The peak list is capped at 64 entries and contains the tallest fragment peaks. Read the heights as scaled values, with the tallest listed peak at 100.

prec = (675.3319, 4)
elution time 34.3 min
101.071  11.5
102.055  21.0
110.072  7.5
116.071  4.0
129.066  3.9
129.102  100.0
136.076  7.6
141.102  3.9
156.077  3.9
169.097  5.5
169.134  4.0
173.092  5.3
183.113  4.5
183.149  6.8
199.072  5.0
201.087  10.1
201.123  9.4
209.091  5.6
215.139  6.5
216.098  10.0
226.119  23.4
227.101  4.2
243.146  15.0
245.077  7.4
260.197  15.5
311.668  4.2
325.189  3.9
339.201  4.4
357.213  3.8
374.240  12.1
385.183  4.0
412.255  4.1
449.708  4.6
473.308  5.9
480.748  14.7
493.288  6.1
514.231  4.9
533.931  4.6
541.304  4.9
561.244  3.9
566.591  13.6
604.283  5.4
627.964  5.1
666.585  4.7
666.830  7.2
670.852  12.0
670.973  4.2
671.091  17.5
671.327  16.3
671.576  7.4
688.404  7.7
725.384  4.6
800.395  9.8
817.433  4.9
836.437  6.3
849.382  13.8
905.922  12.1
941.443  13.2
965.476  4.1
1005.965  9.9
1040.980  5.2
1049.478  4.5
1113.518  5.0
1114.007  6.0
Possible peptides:
* KVQHEM(+15.99)EEAQERADIAESQVNKL	firm, 99%
Mods: oxidation on M6 | Elemental formula: C111H184N34O42S | Error: -1.6 ppm | Share of listed intensity explained: 36%
Peak annotations: 260.20 [y2], 374.24 [y3], 473.31 [y4], 688.40 [y6], 836.44 [y15 2+], 965.48 [y17 2+], 493.29 [b4], 311.67 [b5 2+], 385.18 [b6 2+], 449.71 [b7 2+], 514.23 [b8 2+], 849.38 [b14 2+], 566.59 [b14 3+], 905.92 [b15 2+], 604.28 [b15 3+], 941.44 [b16 2+], 627.96 [b16 3+], 1005.97 [b17 2+], 670.97 [b17 3+], 1049.48 [b18 2+], 1113.52 [b19 2+], 357.21 [y3-NH3], 339.20 [b3-NH3], 101.07 [imm Q], 102.06 [imm E], 110.07 [imm H]

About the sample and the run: Sample organism: Siniperca chuatsi. Experimental condition: material: fermented fish (Chouguiyu); treatment: spontaneous fermentation; time: 8 days fermentation; extract: peptide extract (0.01 M HCl, ethanol deproteinised). The samples were not digested with a protease. Setup: Q Exactive HF, HCD.